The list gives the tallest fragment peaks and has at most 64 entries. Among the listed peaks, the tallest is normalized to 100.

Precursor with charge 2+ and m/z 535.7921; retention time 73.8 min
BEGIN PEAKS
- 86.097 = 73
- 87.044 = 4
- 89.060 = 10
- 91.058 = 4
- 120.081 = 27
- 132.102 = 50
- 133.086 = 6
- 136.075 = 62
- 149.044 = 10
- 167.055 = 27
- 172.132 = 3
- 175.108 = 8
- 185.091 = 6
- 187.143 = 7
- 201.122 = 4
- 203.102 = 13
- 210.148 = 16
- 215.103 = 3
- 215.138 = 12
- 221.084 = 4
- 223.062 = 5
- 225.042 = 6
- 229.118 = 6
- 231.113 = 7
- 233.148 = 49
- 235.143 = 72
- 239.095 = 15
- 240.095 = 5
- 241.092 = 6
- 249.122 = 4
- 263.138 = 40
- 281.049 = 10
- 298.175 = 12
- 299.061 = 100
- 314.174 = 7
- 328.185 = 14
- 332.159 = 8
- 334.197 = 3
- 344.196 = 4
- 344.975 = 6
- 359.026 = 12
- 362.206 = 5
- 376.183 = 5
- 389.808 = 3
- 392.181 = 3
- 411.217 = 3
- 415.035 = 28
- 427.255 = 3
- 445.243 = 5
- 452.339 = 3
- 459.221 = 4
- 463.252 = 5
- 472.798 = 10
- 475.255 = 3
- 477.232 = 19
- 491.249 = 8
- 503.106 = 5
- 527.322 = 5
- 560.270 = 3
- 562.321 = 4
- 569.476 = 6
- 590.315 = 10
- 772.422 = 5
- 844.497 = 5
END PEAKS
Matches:
* YVVDIFTTL [0.99]
Mods: none
Monoisotopic mass: 1069.5696 Da
Precursor error: +0.1 ppm
Backbone bonds with an ion: 7 of 8
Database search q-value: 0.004
Protein match: Inward rectifier potassium channel 16 (KCNJ16, Q9NPI9)
Precursor neutral mass: 1069.570 Da
What each peak is: y1 132.102; y2 233.148; y3 334.197; b2 263.138; b3 362.206; b4 477.232; b5 590.315; y2-18 215.138; y4-18 463.252; b3-18 344.196; b4-18 459.221; a2 235.143; a5 562.321; int(TT-28) 175.108; int(TT-18) 185.091; int(DI-28) 201.122; int(TT) 203.102; int(VD) 215.103; int(DI) 229.118; int(FT-18) 231.113; int(FT) 249.122; int(VVD) 314.174; int(VDI) 328.185; int(DIF) 376.183; int(VVDI) 427.255; int(VDIF) 475.255; immonium L/I 86.097; immonium F 120.081; immonium Y 136.075

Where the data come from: Organism: Homo sapiens. Sample conditions: material: kidney tumour tissue; clinical group: renal cell carcinoma; extract: HLA class I immunopeptides (W6/32 immunoprecipitation); fraction: 11. Take into account that no protease digestion was applied to these peptides. Instrument for these spectra: Q Exactive HF.